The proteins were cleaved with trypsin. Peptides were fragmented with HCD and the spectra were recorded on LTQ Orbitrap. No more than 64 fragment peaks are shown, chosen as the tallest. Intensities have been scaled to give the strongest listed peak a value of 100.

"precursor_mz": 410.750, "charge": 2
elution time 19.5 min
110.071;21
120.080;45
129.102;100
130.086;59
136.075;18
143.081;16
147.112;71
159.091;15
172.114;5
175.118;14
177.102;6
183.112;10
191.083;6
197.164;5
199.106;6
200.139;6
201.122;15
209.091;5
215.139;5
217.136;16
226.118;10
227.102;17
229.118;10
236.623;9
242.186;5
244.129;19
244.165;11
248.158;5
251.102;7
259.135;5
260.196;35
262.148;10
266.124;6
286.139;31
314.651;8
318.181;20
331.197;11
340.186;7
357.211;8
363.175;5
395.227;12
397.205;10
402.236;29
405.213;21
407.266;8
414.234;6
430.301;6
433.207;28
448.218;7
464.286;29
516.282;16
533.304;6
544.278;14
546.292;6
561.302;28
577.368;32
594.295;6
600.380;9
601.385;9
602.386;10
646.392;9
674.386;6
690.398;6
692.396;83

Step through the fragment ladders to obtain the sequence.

Precursor: m/z 410.750; charge: 2+; neutral mass: 819.485 Da.

In the y series, reading runs from the C-terminus and begins at water plus a proton (19.018):
y1 147.112: +128.094 = K
y2 260.196: +113.084 = L/I
y3 407.266: +147.070 = F
y4 464.286: +57.020 = G
y5 577.368: +113.082 = L/I
y6 692.396: +115.028 = D
Final y -> MH+: 128.10 = K

The b-ion series, read from the N-terminus, with a start of 1.007 (one proton):
b2 244.129: +243.122 = tentatively D + K, or R + S, order unknown
b3 357.211: +113.082 = L/I
b4 414.234: +57.023 = G
b5 561.302: +147.068 = F
b6 674.386: +113.084 = L/I
MH+ minus water minus the last b ion: 128.10 = K

Match: KDIGFIK, calculated mass 819.485 Da. The masses do not tell L from I, so that choice is not read from the ladders.

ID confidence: 99%
Fragment ions:
- imm F, 120.08
- y1-H2O, 129.10
- y1-NH3, 130.09
- y1, 147.11
- b4-NH3++, 199.11
- internal DI-CO, 201.12
- b2-H2O, 226.12
- b2-NH3, 227.10
- internal DI, 229.12
- y2-H2O, 242.19
- b2, 244.13
- y2, 260.20
- internal DIG, 286.14
- internal IGF, 318.18
- b3-NH3, 340.19
- b3, 357.21
- b4-NH3, 397.21
- p-NH3++, 402.24
- y3, 407.27
- b4, 414.23
- internal DIGF, 433.21
- y4, 464.29
- a5, 533.30
- b5-NH3, 544.28
- b5, 561.30
- y5, 577.37
- a6, 646.39
- b6, 674.39
- y6, 692.40